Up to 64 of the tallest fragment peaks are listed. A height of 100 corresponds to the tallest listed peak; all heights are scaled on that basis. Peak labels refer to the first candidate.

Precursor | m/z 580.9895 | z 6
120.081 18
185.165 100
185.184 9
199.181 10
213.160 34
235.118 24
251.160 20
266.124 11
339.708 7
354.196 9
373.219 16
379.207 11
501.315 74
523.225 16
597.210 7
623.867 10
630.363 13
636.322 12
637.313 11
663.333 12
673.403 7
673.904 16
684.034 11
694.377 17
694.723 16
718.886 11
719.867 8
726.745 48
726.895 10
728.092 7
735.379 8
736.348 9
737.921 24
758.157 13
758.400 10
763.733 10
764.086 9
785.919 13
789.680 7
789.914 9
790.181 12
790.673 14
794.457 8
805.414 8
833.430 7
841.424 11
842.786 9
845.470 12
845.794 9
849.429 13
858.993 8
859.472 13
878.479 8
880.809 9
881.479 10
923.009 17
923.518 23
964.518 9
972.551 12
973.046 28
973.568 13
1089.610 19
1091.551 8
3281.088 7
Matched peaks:
- y(4), 501.315
- y(4)²⁺, 251.160
- y(5), 630.363
- y(10)²⁺, 623.867
- y(11)²⁺, 673.403
- y(12)²⁺, 737.921
- y(13)²⁺, 794.457
- y(14)²⁺, 858.993
- y(15)²⁺, 923.009
- y(16)²⁺, 972.551
- y(17)³⁺, 694.377
- y(18)²⁺, 1089.610
- y(18)³⁺, 726.745
- y(21)³⁺, 845.470
- y(22)³⁺, 878.479
- b(2), 213.160
- a(2), 185.165
- internal PH, 235.118
- internal HQ, 266.124
- internal LGAH, 379.207
- imm F, 120.081
- y(15)²⁺ iso1, 923.518
- y(16)²⁺ iso1, 973.046
Interpretation: VILGAHQEVNLEPHVQEIEVSRLFLEPTRK
Conf.: strong
Calculated monoisotopic mass: 3479.8889 Da
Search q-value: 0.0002
Protein: Plasminogen (PLG, P00747)
Location: 635-664
Protein's organism: Homo sapiens
Measured neutral mass: 3479.893 Da
Residues whose order the peaks leave open: V1-I2, L3-E8, N10-E12, S21-L25, P27-K30

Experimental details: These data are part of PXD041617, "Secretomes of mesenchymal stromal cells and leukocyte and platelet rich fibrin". Sample from Homo sapiens. The proteins had been digested by trypsin. Which instrument and fragmentation? LTQ Orbitrap Elite and HCD.